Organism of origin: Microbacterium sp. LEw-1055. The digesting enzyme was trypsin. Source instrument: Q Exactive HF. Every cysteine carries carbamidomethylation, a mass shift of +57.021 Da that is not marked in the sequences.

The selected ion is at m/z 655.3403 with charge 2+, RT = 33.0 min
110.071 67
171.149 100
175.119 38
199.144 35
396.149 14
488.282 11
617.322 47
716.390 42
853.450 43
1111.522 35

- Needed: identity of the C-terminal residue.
  Arginine, R.

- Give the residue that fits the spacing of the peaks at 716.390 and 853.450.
  It works out to 137.060, which fits histidine (H) (residue mass 137.059).

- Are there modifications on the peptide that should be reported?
  No reportable modification.

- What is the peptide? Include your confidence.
  1) VVEEHVEELAR (99%)

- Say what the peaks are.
  175.119 (y1), 488.282 (y4), 617.322 (y5), 716.390 (y6), 853.450 (y7), 1111.522 (y9), 199.144 (b2), 171.149 (a2), 396.149 (int EEH), 110.071 (immonium H)

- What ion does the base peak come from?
  The ion observed at m/z 171.149 is a2. It represents the first 2 residues (VV), charge 1+, minus CO.

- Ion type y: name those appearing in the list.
  y1, y4, y5, y6, y7 and y9.

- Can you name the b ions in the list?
  b2.